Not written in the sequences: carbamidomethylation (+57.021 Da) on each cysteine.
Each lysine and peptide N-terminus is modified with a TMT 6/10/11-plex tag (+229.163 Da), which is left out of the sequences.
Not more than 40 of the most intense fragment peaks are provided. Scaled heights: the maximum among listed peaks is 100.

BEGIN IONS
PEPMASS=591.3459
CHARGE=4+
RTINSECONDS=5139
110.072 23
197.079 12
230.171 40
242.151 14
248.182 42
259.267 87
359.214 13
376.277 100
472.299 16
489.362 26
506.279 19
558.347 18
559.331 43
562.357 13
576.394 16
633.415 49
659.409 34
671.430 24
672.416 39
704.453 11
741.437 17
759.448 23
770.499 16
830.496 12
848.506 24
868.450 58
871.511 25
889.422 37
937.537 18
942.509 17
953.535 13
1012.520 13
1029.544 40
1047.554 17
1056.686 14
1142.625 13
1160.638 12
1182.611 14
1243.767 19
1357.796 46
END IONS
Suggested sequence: LESISNSSILQIGSAGSIK (prob. 0.99)
Mods: only the fixed ones
Theoretical neutral mass: 2361.3521 Da
Precursor error: +1.0 ppm
Matched intensity: 50%
Source protein: Probable spore germination protein GerPB (gerPB, O06720)
Residues: 16-34
Species: Bacillus subtilis
Precursor neutral mass: 2361.354 Da
Residues whose order the peaks leave open: L1-E2, N6-S8, L10-I12, G13-S14
Peak annotations:
- y1, 376.277
- y2, 489.362
- y3, 576.394
- y4, 633.415
- y5, 704.453
- y7, 848.506
- b2, 472.299
- b3, 559.331
- b4, 672.416
- b5, 759.448
- b8, 1047.554
- b9, 1160.638
- y7-H2O, 830.496
- y17-NH3++, 937.537
- b5-H2O, 741.437
- b7-H2O, 942.509
- b8-H2O, 1029.544
- b9-H2O, 1142.625
- int. LQ, 242.151
- intact tag, 230.171

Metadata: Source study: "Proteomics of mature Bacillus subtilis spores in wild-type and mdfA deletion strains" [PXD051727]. The biological material was derived from Bacillus subtilis PY79. Sample conditions: strain: PY79; material: mature spores; extract: high pH reversed-phase peptide fraction; fraction: 7. Protein digestion was performed with trypsin. The instrument used was Orbitrap Fusion.